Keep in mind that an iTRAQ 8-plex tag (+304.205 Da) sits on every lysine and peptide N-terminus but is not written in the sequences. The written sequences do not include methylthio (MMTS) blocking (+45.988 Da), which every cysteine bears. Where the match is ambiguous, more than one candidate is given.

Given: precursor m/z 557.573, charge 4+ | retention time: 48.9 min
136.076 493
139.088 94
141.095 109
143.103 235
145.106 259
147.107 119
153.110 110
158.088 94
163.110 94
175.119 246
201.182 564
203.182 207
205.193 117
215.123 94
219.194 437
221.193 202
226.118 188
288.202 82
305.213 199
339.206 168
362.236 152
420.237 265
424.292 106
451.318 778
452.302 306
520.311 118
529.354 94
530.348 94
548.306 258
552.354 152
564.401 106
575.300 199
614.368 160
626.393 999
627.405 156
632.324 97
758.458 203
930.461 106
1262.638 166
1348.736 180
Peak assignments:
- y1 +R, 175.119
- y2 +I, 288.202
- y4 +QL, 529.354
- y5 +P, 626.393
- b1 +D, 420.237
- b9, 1262.638
- whole tag, 305.213
Candidate peptides:
1. DATSRPTDNILIPQLIR	0.90
Modified residues: only the fixed ones; Calculated monoisotopic mass: 2226.2639 Da; Intensity explained: 23%; Backbone bonds with an ion: 6 of 16; Protein: Translocation protein SEC63 homolog (SEC63, Q9UGP8); Residues: 263-279; Residues whose order the peaks leave open: A2-N9, Q14-L15

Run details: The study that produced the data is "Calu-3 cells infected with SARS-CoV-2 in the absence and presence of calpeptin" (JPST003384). This sample is of Homo sapiens origin. Sample conditions: strain: Calu-3; material: cells. Enzyme: trypsin. Instrument = TripleTOF 5600.